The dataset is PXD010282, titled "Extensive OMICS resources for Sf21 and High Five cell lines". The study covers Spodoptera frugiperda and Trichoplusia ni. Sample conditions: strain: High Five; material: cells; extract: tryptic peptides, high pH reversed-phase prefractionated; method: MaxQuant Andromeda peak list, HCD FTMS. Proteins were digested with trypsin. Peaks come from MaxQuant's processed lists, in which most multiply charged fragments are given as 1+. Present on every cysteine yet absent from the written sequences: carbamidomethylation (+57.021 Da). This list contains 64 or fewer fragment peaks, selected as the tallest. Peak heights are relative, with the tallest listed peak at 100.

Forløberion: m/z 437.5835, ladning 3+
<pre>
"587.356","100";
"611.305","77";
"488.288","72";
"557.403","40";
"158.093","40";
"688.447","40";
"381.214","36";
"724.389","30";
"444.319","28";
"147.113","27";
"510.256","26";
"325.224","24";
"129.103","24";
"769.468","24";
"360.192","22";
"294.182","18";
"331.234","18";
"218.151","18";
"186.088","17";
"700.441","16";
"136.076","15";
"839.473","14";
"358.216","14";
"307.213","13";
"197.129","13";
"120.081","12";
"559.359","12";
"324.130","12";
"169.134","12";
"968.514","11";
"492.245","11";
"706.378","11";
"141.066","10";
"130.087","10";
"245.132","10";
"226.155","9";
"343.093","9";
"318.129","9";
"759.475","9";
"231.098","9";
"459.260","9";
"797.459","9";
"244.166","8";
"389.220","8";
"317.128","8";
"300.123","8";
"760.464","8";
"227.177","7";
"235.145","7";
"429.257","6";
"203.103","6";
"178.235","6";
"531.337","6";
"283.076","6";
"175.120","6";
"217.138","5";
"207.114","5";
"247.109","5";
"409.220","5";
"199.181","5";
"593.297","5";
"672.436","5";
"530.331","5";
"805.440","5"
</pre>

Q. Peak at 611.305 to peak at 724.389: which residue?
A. The step is 113.084; leucine or isoleucine (L/I) has residue mass 113.084 and matches it.

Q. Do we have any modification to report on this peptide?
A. No, there is none to report.

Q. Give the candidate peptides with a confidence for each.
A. KPVYVLTESFK (secure, 99%)

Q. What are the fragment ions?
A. {"147.113": "y(1) +K", "294.182": "y(2) +F", "381.214": "y(3) +S", "510.256": "y(4) +E", "611.305": "y(5) +T", "724.389": "y(6) +L", "226.155": "b(2) +KP", "325.224": "b(3) +V", "488.288": "b(4) +Y", "587.356": "b(5) +V", "700.441": "b(6) +L", "129.103": "y(1)-H2O", "130.087": "y(1)-NH3", "492.245": "y(4)-H2O", "593.297": "y(5)-H2O", "706.378": "y(6)-H2O", "805.440": "y(7)-H2O", "968.514": "y(8)-H2O", "307.213": "b(3)-H2O", "559.359": "a(5)", "169.134": "internal PV-CO", "197.129": "internal PV", "203.103": "internal TE-CO", "231.098": "internal TE", "318.129": "internal TES", "360.192": "internal PVY", "459.260": "internal PVYV", "120.081": "Imm-F", "136.076": "Imm-Y"}